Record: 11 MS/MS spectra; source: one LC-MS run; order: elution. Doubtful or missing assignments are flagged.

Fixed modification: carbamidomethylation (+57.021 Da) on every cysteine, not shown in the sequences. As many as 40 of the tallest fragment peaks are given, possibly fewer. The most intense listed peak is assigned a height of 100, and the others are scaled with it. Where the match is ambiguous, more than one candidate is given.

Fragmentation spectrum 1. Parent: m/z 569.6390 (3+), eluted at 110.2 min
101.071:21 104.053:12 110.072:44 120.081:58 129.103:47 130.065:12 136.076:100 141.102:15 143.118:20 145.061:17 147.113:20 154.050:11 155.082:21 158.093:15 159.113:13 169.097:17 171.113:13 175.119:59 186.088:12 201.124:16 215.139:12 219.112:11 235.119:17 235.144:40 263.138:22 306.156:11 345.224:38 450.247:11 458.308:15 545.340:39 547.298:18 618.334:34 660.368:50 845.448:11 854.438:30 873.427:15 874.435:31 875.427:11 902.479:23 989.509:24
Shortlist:
  APHIGAAVSGGQDSIGIR isolated at M+1 [0.99]
Mods: none
Chemical formula: C72H120N24O24
Share of listed intensity explained: 50%
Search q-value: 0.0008
Source protein: Threonylcarbamoyl-AMP synthase (L490_1188, A0ABR4R838)
Assigned peaks: 175.119 (y1) | 345.224 (y3) | 458.308 (y4) | 545.340 (y5) | 660.368 (y6) | 845.448 (y8) | 989.509 (y10) | 169.097 (b2) | 306.156 (b3) | 547.298 (b6) | 618.334 (b7) | 158.093 (y1-NH3) | 141.102 (a2) | 143.118 (int. IG-CO) | 145.061 (int. SG) | 171.113 (int. IG) | 186.088 (int. GQ) | 201.124 (int. SI) | 235.119 (int. PH) | 101.071 (immonium Q) | 110.072 (immonium H)

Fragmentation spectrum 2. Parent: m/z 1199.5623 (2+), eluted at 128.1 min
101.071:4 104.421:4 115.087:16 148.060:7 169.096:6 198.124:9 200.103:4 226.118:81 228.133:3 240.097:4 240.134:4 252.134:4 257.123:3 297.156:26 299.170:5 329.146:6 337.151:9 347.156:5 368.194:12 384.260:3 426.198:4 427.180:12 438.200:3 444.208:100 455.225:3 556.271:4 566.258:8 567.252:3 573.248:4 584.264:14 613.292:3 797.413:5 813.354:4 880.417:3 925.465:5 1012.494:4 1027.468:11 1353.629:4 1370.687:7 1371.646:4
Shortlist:
  AIGGIEQQQSGTAEPAAQSEPQAE isolated at M+1 [0.90]
Mods: none
Chemical formula: C98H157N29O41
Share of listed intensity explained: 81%
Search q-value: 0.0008
Source protein: Polyribonucleotide nucleotidyltransferase (pnp, Q7WCQ0)
Assigned peaks: 148.060 (y1) | 347.156 (y3) | 444.208 (y4) | 573.248 (y5) | 1027.468 (y10) | 299.170 (b4) | 797.413 (b8) | 925.465 (b9) | 1012.494 (b10) | 329.146 (y3-H2O) | 426.198 (y4-H2O) | 427.180 (y4-NH3) | 1353.629 (b14-NH3) | 169.096 (int. PA) | 198.124 (int. PQ-CO) | 200.103 (int. AQ) | 226.118 (int. PQ) | 228.133 (int. IGG) | 240.134 (int. PAA) | 257.123 (int. QQ) | 297.156 (int. PQA) | 368.194 (int. PAAQ) | 455.225 (int. PAAQS) | 584.264 (int. PAAQSE) | 101.071 (immonium Q)

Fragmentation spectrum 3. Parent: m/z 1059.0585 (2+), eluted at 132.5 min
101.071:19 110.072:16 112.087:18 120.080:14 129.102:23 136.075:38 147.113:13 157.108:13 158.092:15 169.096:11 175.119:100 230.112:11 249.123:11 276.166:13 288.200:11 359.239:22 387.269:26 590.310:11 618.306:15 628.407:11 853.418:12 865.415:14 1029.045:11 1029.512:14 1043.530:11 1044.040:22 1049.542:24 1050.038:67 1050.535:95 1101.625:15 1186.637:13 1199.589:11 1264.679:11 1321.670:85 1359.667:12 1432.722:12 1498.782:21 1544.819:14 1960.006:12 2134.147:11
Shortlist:
  RGMVSSPHYLASGSGLEVLR isolated at M+1 [0.90]
Mods: none
Chemical formula: C91H150N28O28S
Share of listed intensity explained: 58%
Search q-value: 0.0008
Source protein: Glutathione hydrolase proenzyme (ggt_1, A0ABR4RG73)
Assigned peaks: 175.119 (y1) | 288.200 (y2) | 387.269 (y3) | 1101.625 (y11) | 1264.679 (y12) | 1498.782 (y14) | 1960.006 (y19) | 618.306 (b6) | 1199.589 (b11) | 865.415 (b17++) | 157.108 (y1-H2O) | 158.092 (y1-NH3) | 1049.542 (parent-H2O++) | 1050.038 (parent-NH3++) | 110.072 (immonium H) | 112.087 (immonium R-NH3) | 136.075 (immonium Y) | 1050.535 (parent-NH3++ M+1)

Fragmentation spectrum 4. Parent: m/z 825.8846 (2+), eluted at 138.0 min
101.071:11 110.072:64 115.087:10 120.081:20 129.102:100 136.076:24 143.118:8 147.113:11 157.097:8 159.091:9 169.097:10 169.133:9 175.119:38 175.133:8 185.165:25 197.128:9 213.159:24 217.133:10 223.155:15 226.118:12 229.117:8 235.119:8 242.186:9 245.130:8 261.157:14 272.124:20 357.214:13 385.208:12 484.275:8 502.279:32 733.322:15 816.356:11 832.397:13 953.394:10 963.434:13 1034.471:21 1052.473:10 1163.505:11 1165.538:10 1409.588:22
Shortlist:
  LKDMEAMVAD[-18.0106]GGFER [0.70]
  LKDMEAMVADGGFE[-18.0106]R [0.15]
  none of these [0.15]
Source protein: Small ribosomal subunit protein uS2 (rpsB, Q7WJ94)
Assigned peaks for the leading candidate: 175.119 (y1) | 733.322 (y7) | 832.397 (y8) | 963.434 (y9) | 1034.471 (y10) | 1163.505 (y11) | 1409.588 (y13) | 242.186 (b2) | 357.214 (b3) | 120.081 (immonium F)

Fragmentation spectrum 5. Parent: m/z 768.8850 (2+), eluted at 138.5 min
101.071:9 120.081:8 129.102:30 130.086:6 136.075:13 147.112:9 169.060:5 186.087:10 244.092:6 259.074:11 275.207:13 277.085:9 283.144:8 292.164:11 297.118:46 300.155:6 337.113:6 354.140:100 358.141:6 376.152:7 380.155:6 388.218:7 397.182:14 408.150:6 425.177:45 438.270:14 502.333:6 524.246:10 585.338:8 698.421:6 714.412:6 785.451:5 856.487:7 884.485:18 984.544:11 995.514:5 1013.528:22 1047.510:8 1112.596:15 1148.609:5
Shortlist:
  GSDQYGAAAPDITLR isolated at M+2 [0.85]
  none of these [0.15]
Mods: none
Chemical formula: C65H103N19O24
Share of listed intensity explained: 10%
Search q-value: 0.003
Source protein: GTPase Obg (obg, Q7WQL8)
Assigned peaks: 502.333 (y4) | 714.412 (y6) | 785.451 (y7) | 856.487 (y8) | 984.544 (y10) | 101.071 (immonium Q) | 136.075 (immonium Y)

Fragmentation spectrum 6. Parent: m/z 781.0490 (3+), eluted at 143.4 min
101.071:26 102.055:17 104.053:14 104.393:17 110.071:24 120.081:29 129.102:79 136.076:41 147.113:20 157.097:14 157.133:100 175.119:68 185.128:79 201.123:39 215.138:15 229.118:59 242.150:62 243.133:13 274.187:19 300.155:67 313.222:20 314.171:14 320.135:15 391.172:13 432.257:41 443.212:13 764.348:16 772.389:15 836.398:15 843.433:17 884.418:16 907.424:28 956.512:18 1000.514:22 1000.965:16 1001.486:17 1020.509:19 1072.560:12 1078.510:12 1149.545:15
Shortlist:
  ALGVTMQLPETDRYSMDKER isolated at M+1 [0.70]
  none of these [0.30]
Assigned peaks: 175.119 (y1) | 432.257 (y3) | 884.418 (y14++) | 1078.510 (y18++) | 185.128 (b2) | 242.150 (b3) | 157.133 (a2) | 101.071 (immonium Q) | 102.055 (immonium E) | 104.053 (immonium M) | 136.076 (immonium Y)

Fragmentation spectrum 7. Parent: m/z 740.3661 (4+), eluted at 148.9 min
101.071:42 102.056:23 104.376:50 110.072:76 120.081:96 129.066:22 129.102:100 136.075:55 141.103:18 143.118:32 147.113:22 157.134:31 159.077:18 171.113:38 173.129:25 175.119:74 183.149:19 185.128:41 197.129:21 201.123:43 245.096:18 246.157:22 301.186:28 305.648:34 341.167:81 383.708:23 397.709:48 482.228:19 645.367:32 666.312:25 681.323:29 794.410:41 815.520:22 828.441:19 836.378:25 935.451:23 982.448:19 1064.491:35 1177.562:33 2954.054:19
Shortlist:
  RMGHAGALISGGADTADAKLEVMEACGIR isolated at M+1 [0.90]
Mods: only the fixed ones
Chemical formula: C121H205N39O41S3
Share of listed intensity explained: 37%
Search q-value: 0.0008
Source protein: Succinate--CoA ligase [ADP-forming] subunit alpha (sucD, A0ABR4RC28)
Assigned peaks: 175.119 (y1) | 836.378 (y7) | 935.451 (y8) | 1064.491 (y9) | 1177.562 (y10) | 482.228 (b4) | 305.648 (b6++) | 681.323 (b7) | 341.167 (b7++) | 794.410 (b8) | 397.709 (b8++) | 102.056 (immonium E) | 110.072 (immonium H)

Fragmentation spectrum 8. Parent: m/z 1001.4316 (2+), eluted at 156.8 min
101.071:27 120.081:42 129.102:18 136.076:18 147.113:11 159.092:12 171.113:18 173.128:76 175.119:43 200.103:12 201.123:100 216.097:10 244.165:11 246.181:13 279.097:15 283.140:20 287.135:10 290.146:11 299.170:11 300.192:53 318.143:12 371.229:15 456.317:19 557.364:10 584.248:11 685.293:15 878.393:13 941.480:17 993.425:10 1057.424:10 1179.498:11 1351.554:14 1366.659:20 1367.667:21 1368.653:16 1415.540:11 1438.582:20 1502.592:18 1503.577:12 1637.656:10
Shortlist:
  SIVAQSGDWDQETM[+15.9949]FDR isolated at M+1 [0.70]
  SIVAQ[+0.9840]SGDWDQETM[+15.9949]FDR [0.30]
Source protein: Enoyl-CoA hydratase/isomerase family protein (L490_3903, A0ABR4RAC5)
Assigned peaks for the leading candidate: 175.119 (y1) | 290.146 (y2) | 584.248 (y4) | 685.293 (y5) | 1057.424 (y8) | 1415.540 (y11) | 1502.592 (y12) | 201.123 (b2) | 300.192 (b3) | 371.229 (b4) | 993.425 (y8-CH4SO) | 1179.498 (y9-CH4SO) | 1351.554 (y11-CH4SO) | 1438.582 (y12-CH4SO) | 173.128 (a2) | 171.113 (int. VA) | 200.103 (int. AQ) | 216.097 (int. QS) | 287.135 (int. AQS) | 299.170 (int. VAQ) | 101.071 (immonium Q) | 120.081 (immonium F) | 159.092 (immonium W)

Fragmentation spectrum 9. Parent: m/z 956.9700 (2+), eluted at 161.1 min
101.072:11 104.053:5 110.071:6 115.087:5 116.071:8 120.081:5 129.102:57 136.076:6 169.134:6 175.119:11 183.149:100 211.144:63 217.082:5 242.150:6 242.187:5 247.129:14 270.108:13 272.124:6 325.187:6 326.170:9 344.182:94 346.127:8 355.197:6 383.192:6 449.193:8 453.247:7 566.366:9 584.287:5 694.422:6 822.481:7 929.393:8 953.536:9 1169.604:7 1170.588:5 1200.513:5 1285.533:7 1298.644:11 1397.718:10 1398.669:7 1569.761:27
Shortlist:
  GAIKPVQQMSEEVGDPID [0.99]
Mods: none
Chemical formula: C81H133N21O30S
Share of listed intensity explained: 46%
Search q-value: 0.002
Source protein: sn-glycerol-3-phosphate-binding periplasmic protein UgpB (L490_2727, A0ABR4RK66)
Assigned peaks: 247.129 (y2) | 344.182 (y3) | 242.150 (b3) | 566.366 (b6) | 694.422 (b7) | 822.481 (b8) | 953.536 (b9) | 1169.604 (b11) | 1298.644 (b12) | 1397.718 (b13) | 1569.761 (b15) | 326.170 (y3-H2O) | 101.072 (a2) | 270.108 (int. GDP) | 272.124 (int. VGD) | 325.187 (int. PVQ) | 346.127 (int. SEE) | 383.192 (int. GDPI) | 453.247 (int. PVQQ) | 584.287 (int. PVQQM) | 104.053 (immonium M)

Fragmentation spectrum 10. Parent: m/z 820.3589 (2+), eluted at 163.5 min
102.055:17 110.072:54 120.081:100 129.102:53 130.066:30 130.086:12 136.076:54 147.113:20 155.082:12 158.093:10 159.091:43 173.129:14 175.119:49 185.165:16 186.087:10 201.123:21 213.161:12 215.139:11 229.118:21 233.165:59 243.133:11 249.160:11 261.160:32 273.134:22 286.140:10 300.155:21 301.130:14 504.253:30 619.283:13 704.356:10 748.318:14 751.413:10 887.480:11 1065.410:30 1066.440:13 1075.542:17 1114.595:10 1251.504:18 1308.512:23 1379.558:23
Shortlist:
  LFAGWD[-18.0106]GYEDGGQSR [0.85]
  none of these [0.15]
Mods: dehydration on D6
Chemical formula: C73H98N20O24
Share of listed intensity explained: 55%
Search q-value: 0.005
Source protein: ADP-L-glycero-D-manno-heptose-6-epimerase (hldD, Q7WGU9)
Assigned peaks: 175.119 (y1) | 504.253 (y5) | 619.283 (y6) | 748.318 (y7) | 1065.410 (y10) | 1251.504 (y11) | 1308.512 (y12) | 1379.558 (y13) | 261.160 (b2) | 158.093 (y1-NH3) | 233.165 (a2) | 186.087 (int. GQ) | 102.055 (immonium E) | 120.081 (immonium F) | 136.076 (immonium Y) | 159.091 (immonium W)

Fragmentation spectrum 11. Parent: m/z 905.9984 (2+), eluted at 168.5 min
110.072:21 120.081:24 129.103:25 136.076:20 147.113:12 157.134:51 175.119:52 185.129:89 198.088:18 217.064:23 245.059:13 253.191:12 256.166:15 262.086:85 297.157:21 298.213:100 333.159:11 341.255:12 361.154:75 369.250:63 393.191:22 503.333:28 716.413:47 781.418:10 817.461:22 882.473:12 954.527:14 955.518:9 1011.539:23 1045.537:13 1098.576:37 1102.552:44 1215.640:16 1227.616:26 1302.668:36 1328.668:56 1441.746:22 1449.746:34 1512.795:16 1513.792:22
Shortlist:
  AIIALTESGHTPLIMSR isolated at M+1 [0.99]
Mods: none
Chemical formula: C79H136N22O24S
Share of listed intensity explained: 56%
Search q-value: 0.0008
Source protein: Pyruvate kinase (pyk, A0ABR4RAY0)
Assigned peaks: 175.119 (y1) | 393.191 (y3) | 716.413 (y6) | 817.461 (y7) | 954.527 (y8) | 1011.539 (y9) | 1098.576 (y10) | 1227.616 (y11) | 1328.668 (y12) | 1441.746 (y13) | 1512.795 (y14) | 185.129 (b2) | 298.213 (b3) | 369.250 (b4) | 157.134 (a2) | 341.255 (a4) | 110.072 (immonium H) | 1513.792 (y14 M+1)

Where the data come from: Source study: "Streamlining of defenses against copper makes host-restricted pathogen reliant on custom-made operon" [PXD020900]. The sample under study is from Bordetella bronchiseptica. Sample conditions: material: cells; medium: Stainer-Scholte medium. The proteins were cleaved with trypsin. MS used: Q Exactive.